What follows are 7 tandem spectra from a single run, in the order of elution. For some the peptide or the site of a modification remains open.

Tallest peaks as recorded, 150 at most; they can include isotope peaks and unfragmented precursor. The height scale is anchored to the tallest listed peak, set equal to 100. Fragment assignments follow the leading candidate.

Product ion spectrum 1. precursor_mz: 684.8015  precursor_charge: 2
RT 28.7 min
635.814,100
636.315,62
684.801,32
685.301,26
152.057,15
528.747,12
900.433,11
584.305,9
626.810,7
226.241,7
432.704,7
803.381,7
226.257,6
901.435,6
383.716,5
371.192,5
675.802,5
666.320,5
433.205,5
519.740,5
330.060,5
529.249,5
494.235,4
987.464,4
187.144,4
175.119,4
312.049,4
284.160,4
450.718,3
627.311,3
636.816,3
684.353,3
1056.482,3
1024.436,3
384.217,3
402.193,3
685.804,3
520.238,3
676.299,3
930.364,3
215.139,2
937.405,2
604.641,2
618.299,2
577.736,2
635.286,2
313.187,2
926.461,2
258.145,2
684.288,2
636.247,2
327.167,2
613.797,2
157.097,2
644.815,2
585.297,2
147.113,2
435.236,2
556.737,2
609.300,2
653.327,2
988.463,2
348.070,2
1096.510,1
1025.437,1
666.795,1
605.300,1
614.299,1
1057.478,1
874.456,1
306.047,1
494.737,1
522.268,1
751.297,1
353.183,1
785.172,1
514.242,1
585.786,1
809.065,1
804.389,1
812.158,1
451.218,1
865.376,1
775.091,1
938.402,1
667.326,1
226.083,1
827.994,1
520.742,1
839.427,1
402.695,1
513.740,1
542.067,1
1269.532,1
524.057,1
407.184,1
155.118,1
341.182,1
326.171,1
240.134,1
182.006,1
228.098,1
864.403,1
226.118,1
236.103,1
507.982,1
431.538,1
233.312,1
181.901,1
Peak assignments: y1 = 175.119, a2 = 187.144, b2 = 215.139, b3-H3PO4 = 284.160, b4-H3PO4 = 371.192, y7++ = 402.193, y7++ 13C = 402.695, y3 = 435.236, y8++ = 450.718, y8++ 13C = 451.218, y9++ = 494.235, y9++ 13C = 494.737, y4 = 522.268, y10-H3PO4++ = 528.747, y10-H3PO4++ 13C = 529.249, y10++ = 577.736, b6-H3PO4 = 605.300, y5 = 609.300, parent-H3PO4++ = 635.814, parent-H3PO4++ 13C = 636.315, parent-H3PO4++ 13C2 = 636.816, y6 = 666.320, y6 13C = 667.326, parent-H2O++ = 675.802, parent-H2O++ 13C = 676.299, parent++ = 684.801, parent++ 13C = 685.301, parent++ 13C2 = 685.804, y7 = 803.381, y7 13C = 804.389, y8 = 900.433, y8 13C = 901.435, y9 = 987.464, y9 13C = 988.463, y10-H3PO4 = 1056.482, y10-H3PO4 13C = 1057.478, b11-H3PO4 = 1096.510
Proposed peptides:
- TLS(+79.97)SPHGSSPYR | 0.99
PTMs: phosphorylation on S3
Protein: Serine/threonine-protein kinase PBL34 (PBL34, Q9LFP7)
Location: 469-480

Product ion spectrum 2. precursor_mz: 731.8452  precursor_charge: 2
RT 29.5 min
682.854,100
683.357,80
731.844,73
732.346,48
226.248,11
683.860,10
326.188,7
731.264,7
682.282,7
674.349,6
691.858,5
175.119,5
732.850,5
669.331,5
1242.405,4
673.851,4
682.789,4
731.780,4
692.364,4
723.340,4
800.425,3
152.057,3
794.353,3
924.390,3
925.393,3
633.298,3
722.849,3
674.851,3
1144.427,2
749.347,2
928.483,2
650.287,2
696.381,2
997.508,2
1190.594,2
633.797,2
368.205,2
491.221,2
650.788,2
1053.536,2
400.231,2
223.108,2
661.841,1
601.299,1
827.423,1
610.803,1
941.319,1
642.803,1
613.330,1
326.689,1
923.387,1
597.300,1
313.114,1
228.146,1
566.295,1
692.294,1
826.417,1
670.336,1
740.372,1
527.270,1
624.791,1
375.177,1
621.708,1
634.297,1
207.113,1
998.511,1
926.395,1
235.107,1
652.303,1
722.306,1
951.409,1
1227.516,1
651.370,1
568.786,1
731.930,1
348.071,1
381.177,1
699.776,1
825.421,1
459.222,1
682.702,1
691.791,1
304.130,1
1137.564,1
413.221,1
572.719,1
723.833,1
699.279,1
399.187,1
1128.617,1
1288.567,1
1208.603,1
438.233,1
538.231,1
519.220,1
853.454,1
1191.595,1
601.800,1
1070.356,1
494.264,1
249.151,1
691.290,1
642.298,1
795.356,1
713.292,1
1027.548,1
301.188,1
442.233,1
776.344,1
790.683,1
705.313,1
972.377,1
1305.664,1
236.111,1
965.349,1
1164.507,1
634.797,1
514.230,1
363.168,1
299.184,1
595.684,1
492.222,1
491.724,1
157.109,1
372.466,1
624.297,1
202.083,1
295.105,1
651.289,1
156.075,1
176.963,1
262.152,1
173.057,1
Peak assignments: y1-H2O = 157.109, y1 = 175.119, b2 = 228.146, b3 = 299.184, b4-H3PO4 = 368.205, y6-NH3 = 652.303, y6 = 669.331, y6 13C = 670.336, parent-H3PO4++ = 682.854, parent-H3PO4++ 13C = 683.357, parent-H3PO4++ 13C2 = 683.860, b8-H3PO4 = 696.381, b7-H2O = 705.313, parent-H2O++ = 722.849, parent-NH3++ = 723.340, parent++ = 731.844, parent++ 13C = 732.346, parent++ 13C2 = 732.850, y7 = 740.372, b8-H2O = 776.344, b8 = 794.353, b8 13C = 795.356, y8 = 853.454, y10 = 997.508, y10 13C = 998.511, y12-H3PO4 = 1137.564, y11 = 1164.507, b13-H3PO4 = 1190.594, b13-H3PO4 13C = 1191.595, y13-H3PO4 = 1208.603, b13 = 1288.567
Proposed peptides:
- RAAS(+79.97)GSLAPPNADR | 0.60
- anything else | 0.40

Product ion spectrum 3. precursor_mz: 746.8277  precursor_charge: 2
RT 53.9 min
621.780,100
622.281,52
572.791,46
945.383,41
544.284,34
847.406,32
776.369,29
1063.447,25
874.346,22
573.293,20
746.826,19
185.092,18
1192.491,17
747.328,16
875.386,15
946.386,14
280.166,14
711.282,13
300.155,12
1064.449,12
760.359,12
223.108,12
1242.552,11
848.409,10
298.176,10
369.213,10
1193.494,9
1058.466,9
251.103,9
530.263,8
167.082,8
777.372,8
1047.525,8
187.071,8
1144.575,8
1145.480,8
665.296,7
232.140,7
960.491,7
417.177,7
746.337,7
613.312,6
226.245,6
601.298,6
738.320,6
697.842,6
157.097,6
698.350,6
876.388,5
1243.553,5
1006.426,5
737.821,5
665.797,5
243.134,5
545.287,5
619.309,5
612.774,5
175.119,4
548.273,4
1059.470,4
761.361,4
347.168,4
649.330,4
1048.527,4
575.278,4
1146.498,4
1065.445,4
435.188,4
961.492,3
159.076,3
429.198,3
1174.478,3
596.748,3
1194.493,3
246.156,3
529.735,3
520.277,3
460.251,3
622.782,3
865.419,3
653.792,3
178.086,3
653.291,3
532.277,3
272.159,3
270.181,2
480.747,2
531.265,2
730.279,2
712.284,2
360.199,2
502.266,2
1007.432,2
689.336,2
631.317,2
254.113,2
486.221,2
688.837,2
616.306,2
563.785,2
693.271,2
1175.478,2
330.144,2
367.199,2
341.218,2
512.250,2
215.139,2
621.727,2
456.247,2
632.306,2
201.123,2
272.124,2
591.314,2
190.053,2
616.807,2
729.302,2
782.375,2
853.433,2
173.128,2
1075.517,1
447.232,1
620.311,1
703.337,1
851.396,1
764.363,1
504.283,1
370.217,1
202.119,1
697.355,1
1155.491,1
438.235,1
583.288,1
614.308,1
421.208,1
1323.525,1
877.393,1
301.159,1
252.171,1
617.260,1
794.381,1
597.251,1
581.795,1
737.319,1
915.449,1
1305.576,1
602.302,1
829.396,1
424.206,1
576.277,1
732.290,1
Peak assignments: internal SP-CO = 157.097, internal SP-H2O = 167.082, internal SI-CO = 173.128, y1 = 175.119, internal SP = 185.092, internal SI = 201.123, a2 = 223.108, y2 = 246.156, b2 = 251.103, internal SPS-H2O = 254.113, internal SPS = 272.124, internal SIA = 272.159, internal PSI-H2O = 280.166, internal PSI = 298.176, b3-H2O = 330.144, y3 = 360.199, internal PSIA = 369.213, internal PSIA 13C = 370.217, b4-H2O = 417.177, y8-H3PO4++ = 424.206, b4 = 435.188, y4 = 447.232, y9-H3PO4++ = 480.747, a5 = 520.277, y9++ = 529.735, b5-H2O = 530.263, b5-H2O 13C = 531.265, internal PSIAY = 532.277, y5 = 544.284, y5 13C = 545.287, b5 = 548.273, y11-H3PO4++ = 572.791, y11-H3PO4++ 13C = 573.293, a6 = 591.314, b6-H2O = 601.298, b6-H2O 13C = 602.302, y11-H2O++ = 612.774, y12-H3PO4++ = 616.306, y12-H3PO4++ 13C = 616.807, b6 = 619.309, b6 13C = 620.311, y11++ = 621.780, y11++ 13C = 622.281, y11++ 13C2 = 622.782, y12++ = 665.296, y12++ 13C = 665.797, y6-H2O = 693.271, parent-H3PO4++ = 697.842, parent-H3PO4++ 13C = 698.350, y6 = 711.282, y6 13C = 712.284, parent-H2O++ = 737.821, parent-NH3++ = 738.320, parent++ = 746.826, parent++ 13C = 747.328, b7-H2O = 764.363, y7-H3PO4 = 776.369, y7-H3PO4 13C = 777.372, b7 = 782.375, y8-H3PO4 = 847.406, y8-H3PO4 13C = 848.409, b8-H3PO4 = 851.396, y7 = 874.346, y8 = 945.383, y8 13C = 946.386, y9-H3PO4 = 960.491, y9-H3PO4 13C = 961.492, y10-H3PO4 = 1047.525, y10-H3PO4 13C = 1048.527, y9 = 1058.466, y9 13C = 1059.470, y11-H3PO4 = 1144.575, y11 = 1242.552, y11 13C = 1243.553
Proposed peptides:
- YSPSIAYS(+79.97)PSNAR | 0.99
PTMs: phosphorylation on S8

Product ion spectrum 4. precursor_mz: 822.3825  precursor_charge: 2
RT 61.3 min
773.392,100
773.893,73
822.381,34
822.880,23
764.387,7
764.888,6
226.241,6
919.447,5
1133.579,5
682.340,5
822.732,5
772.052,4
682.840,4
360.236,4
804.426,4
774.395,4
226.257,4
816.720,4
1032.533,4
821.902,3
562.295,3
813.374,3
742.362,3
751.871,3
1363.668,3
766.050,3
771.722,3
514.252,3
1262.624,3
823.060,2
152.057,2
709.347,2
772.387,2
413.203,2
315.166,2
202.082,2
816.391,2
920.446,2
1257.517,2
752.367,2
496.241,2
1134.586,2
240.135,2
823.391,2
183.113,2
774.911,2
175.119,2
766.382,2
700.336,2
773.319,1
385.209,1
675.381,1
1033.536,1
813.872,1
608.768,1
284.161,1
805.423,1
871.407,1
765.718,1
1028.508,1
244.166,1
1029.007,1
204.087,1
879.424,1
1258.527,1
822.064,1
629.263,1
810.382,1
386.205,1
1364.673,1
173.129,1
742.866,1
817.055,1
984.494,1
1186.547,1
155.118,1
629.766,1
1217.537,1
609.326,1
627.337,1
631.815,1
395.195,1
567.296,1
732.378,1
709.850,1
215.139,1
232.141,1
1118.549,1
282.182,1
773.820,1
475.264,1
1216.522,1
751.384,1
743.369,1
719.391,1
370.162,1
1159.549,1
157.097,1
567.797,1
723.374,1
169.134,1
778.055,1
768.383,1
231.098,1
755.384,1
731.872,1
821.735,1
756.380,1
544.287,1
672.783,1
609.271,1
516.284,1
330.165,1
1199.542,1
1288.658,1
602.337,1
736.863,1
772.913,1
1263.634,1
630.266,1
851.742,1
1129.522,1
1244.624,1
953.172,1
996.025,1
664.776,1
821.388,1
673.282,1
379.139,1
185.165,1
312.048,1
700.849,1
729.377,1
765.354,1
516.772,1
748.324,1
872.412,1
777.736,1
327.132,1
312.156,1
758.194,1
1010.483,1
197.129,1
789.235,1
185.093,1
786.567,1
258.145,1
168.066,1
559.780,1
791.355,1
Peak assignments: b2-H3PO4 = 183.113, internal TI-H2O = 197.129, internal TI = 215.139, internal TE = 231.098, b3-H3PO4 = 284.161, internal VTE-H2O = 312.156, internal VTE = 330.165, y3 = 360.236, b4-H3PO4 = 413.203, y4 = 475.264, b5-H3PO4 = 514.252, y9++ = 516.772, y5-H2O = 544.287, y5 = 562.295, y10++ = 567.296, y10++ 13C = 567.797, b6-H3PO4 = 627.337, y11++ = 631.815, y6 = 675.381, y12++ = 682.340, y12++ 13C = 682.840, b13-H3PO4++ = 700.336, y13++ = 731.872, y13++ 13C = 732.378, b7-H3PO4 = 742.362, b7-H3PO4 13C = 743.369, parent-H3PO4++ = 773.392, parent-H3PO4++ 13C = 773.893, parent-H3PO4++ 13C2 = 774.395, y7 = 804.426, y7 13C = 805.423, parent-H2O++ = 813.374, parent-H2O++ 13C = 813.872, parent++ = 822.381, parent++ 13C = 822.880, b8-H3PO4 = 871.407, b8-H3PO4 13C = 872.412, y8 = 919.447, y8 13C = 920.446, b9-H3PO4 = 984.494, y9 = 1032.533, y9 13C = 1033.536, y10 = 1133.579, y10 13C = 1134.586, b11-H3PO4 = 1186.547, y11-H2O = 1244.624, y11 = 1262.624, y11 13C = 1263.634, y12 = 1363.668, y12 13C = 1364.673
Proposed peptides:
- T(+79.97)VTETIDEISDGRK | 0.99
PTMs: phosphorylation on T1

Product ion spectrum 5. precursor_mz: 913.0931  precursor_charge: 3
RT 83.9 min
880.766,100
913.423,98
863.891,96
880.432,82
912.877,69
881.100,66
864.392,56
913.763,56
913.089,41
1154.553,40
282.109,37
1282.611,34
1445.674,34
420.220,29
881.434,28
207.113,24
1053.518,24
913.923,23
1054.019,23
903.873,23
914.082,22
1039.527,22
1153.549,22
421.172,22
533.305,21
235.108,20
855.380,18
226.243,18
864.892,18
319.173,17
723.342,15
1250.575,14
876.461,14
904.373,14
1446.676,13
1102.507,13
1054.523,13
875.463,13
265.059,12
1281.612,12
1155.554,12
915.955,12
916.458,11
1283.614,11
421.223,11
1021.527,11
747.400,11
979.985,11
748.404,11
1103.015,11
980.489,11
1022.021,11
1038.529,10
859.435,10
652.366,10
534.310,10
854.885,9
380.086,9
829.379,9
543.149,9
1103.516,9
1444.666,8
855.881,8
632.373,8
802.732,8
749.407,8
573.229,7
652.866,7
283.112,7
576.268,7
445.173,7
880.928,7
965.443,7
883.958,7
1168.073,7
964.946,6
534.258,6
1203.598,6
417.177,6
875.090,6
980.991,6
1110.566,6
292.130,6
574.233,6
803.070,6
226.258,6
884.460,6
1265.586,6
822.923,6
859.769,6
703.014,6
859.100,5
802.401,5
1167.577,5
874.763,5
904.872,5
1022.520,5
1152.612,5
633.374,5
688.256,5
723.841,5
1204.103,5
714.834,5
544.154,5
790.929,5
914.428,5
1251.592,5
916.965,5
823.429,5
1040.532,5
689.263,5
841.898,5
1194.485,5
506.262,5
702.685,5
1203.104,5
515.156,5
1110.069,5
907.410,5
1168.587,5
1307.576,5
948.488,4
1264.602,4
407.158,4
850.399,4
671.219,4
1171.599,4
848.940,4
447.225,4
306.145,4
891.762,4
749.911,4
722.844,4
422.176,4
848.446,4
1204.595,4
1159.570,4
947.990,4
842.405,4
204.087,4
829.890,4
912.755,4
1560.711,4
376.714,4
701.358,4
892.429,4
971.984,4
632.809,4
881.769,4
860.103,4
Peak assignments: a2 = 207.113, b2 = 235.108, b3 = 306.145, y7-H3PO4++ = 376.714, b4 = 421.172, b4 13C = 422.176, internal FADI = 447.225, a5 = 506.262, b5 = 534.258, y12-H3PO4++ = 652.366, y12-H3PO4++ 13C = 652.866, y12++ = 701.358, y15-H3PO4++ = 822.923, y15-H3PO4++ 13C = 823.429, y7 = 850.399, b8 = 880.432, parent-CH4SO+++ = 891.762, parent-NH3+++ = 907.410, parent+++ = 913.089, parent+++ 13C = 913.423, parent+++ 13C2 = 913.763, y17-H3PO4++ = 915.955, y17-H3PO4++ 13C = 916.458, y17-H3PO4++ 13C2 = 916.965, y17++ = 964.946, y17++ 13C = 965.443, y18-H3PO4++ = 979.985, y18-H3PO4++ 13C = 980.489, y18-H3PO4++ 13C2 = 980.991, y19-H3PO4++ = 1053.518, y19-H3PO4++ 13C = 1054.019, y19-H3PO4++ 13C2 = 1054.523, y19++ = 1102.507, y19++ 13C = 1103.015, y19++ 13C2 = 1103.516, y20-H3PO4++ = 1110.069, y20-H3PO4++ 13C = 1110.566, b21-NH3++ = 1154.553, y21-H3PO4++ = 1167.577, y21-H3PO4++ 13C = 1168.073, y22-H3PO4++ = 1203.104, y22-H3PO4++ 13C = 1203.598, y22-H3PO4++ 13C2 = 1204.103, y22-H3PO4++ 13C3 = 1204.595
Proposed peptides:
- SFADIFQADM(+15.99)GHPVVQQPSRPAS(+79.97)R | 0.45
- SFADIFQADM(+15.99)GHPVVQQPS(+79.97)RPASR | 0.45

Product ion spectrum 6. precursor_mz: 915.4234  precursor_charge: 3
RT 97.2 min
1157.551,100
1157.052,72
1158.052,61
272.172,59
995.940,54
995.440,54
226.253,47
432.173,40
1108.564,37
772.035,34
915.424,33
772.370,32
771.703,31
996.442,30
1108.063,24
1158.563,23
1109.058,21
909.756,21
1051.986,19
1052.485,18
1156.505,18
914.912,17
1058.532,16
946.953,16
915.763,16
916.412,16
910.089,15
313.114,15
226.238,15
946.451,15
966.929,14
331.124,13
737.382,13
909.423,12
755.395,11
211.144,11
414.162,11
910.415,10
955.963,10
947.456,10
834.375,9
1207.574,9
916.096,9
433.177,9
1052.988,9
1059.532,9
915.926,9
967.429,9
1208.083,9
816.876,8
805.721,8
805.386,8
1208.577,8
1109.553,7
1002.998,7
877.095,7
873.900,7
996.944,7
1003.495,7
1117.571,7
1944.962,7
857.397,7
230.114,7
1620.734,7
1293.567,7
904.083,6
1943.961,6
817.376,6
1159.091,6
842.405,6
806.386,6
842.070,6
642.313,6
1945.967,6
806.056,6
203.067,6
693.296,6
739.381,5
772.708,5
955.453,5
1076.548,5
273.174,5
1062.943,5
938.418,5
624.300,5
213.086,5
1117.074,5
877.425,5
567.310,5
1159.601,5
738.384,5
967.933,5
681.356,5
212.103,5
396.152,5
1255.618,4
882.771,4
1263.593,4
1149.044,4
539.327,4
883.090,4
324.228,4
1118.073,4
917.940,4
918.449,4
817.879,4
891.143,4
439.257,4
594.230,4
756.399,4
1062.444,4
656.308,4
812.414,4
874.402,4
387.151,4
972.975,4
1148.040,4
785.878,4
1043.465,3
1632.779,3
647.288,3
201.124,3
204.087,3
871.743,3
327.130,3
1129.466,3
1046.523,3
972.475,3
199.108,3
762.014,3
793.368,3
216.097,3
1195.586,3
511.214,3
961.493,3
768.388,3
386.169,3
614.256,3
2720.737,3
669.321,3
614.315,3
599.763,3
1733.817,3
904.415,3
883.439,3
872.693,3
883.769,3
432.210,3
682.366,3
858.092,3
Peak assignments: internal TP = 199.108, b2 = 203.067, internal PL = 211.144, internal NP = 212.103, internal SQ = 216.097, internal QT = 230.114, y2 = 272.172, y2 13C = 273.174, b3-H2O = 313.114, internal PLL = 324.228, b3 = 331.124, b4-H2O = 414.162, b4 = 432.173, b4 13C = 433.177, b5-H2O = 511.214, a6 = 614.315, b6-H2O = 624.300, b6 = 642.313, y11++ = 647.288, y6-NH3 = 693.296, b7-H2O = 737.382, b7-H2O 13C = 738.384, b7 = 755.395, b7 13C = 756.399, b15-H2O++ = 785.878, y22+++ = 805.386, y22+++ 13C = 805.721, y22+++ 13C2 = 806.056, y22+++ 13C3 = 806.386, b8 = 812.414, y14++ = 816.876, y14++ 13C = 817.376, y14++ 13C2 = 817.879, y7 = 857.397, y15++ = 873.900, y15++ 13C = 874.402, parent-H3PO4+++ = 882.771, parent-H2O+++ = 909.423, parent-H2O+++ 13C = 909.756, parent-H2O+++ 13C2 = 910.089, parent-H2O+++ 13C3 = 910.415, parent+++ = 915.424, parent+++ 13C = 915.763, parent+++ 13C2 = 916.096, y17-H3PO4++ = 917.940, y17-H3PO4++ 13C = 918.449, y16++ = 938.418, y18-H3PO4++ = 946.451, y18-H3PO4++ 13C = 946.953, y18-H3PO4++ 13C2 = 947.456, y17++ = 966.929, y17++ 13C = 967.429, y17++ 13C2 = 967.933, y18++ = 995.440, y18++ 13C = 995.940, y18++ 13C2 = 996.442, y18++ 13C3 = 996.944, y19-H3PO4++ = 1002.998, y19-H3PO4++ 13C = 1003.495, y19-NH3++ = 1043.465, y19++ = 1051.986, y19++ 13C = 1052.485, y19++ 13C2 = 1052.988, y10-H3PO4 = 1058.532, y10-H3PO4 13C = 1059.532, y21-H3PO4++ = 1108.063, y21-H3PO4++ 13C = 1108.564, y21-H3PO4++ 13C2 = 1109.058, y21-H3PO4++ 13C3 = 1109.553, y21-H2O++ = 1148.040, y10 = 1156.505, y21++ = 1157.052, y21++ 13C = 1157.551, y21++ 13C2 = 1158.052, y21++ 13C3 = 1158.563, y11-H3PO4 = 1195.586, y22++ = 1207.574, y22++ 13C = 1208.083, y22++ 13C2 = 1208.577, y11 = 1293.567
Proposed peptides:
- DSQTPLLGGENPELHPSDFTGVT(+79.97)PR | 0.75
- DSQTPLLGGENPELHPSDFT(+79.97)GVTPR | 0.20

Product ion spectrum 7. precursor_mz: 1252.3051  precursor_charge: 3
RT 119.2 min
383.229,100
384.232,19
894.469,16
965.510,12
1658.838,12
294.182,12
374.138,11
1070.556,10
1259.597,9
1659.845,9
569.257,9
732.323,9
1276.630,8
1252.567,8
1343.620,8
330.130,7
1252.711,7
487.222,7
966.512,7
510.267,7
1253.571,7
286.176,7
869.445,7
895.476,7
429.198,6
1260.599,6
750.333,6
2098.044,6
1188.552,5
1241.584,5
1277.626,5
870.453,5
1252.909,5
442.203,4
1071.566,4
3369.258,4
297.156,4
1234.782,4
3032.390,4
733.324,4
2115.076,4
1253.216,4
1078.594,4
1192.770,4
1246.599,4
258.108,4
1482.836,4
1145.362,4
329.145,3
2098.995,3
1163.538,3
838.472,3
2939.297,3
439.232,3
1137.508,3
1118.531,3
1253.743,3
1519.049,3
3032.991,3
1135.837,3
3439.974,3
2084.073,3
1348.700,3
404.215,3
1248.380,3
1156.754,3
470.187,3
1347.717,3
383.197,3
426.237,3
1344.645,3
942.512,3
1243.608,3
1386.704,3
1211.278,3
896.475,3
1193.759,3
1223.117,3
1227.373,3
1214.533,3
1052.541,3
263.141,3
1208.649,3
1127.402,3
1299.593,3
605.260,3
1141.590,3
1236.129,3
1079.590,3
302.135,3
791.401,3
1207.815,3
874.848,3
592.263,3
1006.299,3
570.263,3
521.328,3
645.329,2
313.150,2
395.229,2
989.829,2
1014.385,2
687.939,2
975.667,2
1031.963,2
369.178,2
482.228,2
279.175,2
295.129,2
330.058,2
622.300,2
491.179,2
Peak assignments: y3 = 286.176, internal PPV = 294.182, internal PAQ = 297.156, a3 = 302.135, internal QEA = 329.145, b3 = 330.130, internal PEM(+15.99) = 374.138, y4 = 383.229, y4 13C = 384.232, b4 = 429.198, internal PAQAA = 439.232, internal PEM(+15.99)I = 487.222, internal PAQAAA = 510.267, b5 = 592.263, b7-H2O = 732.323, b7-H2O 13C = 733.324, b7 = 750.333, y8 = 869.445, y8 13C = 870.453, b12 = 1188.552, b13-H2O = 1241.584, y11 = 1246.599, b13 = 1259.597, b13 13C = 1260.599, y15 = 1658.838, y15 13C = 1659.845
Proposed peptides:
- DDVVYSAPAQAAAPVTLVQEAPLTTVDYPEM(+15.99)IPPVA | 0.90
PTMs: oxidation on M31
Protein: Small ribosomal subunit protein uS3z (RPS3A, Q9SIP7)
Location: 215-250

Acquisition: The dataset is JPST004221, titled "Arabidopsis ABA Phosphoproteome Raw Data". The biological material was derived from Arabidopsis thaliana. Sample conditions: strain: Col-0; genotype: wild type; material: shoot; treatment: abscisic acid (ABA); dose: 50 µM; time: 90 min; extract: phosphopeptide enrichment (HAMMOC). Cleavage enzyme: trypsin. Data were collected with HCD fragmentation on Q Exactive.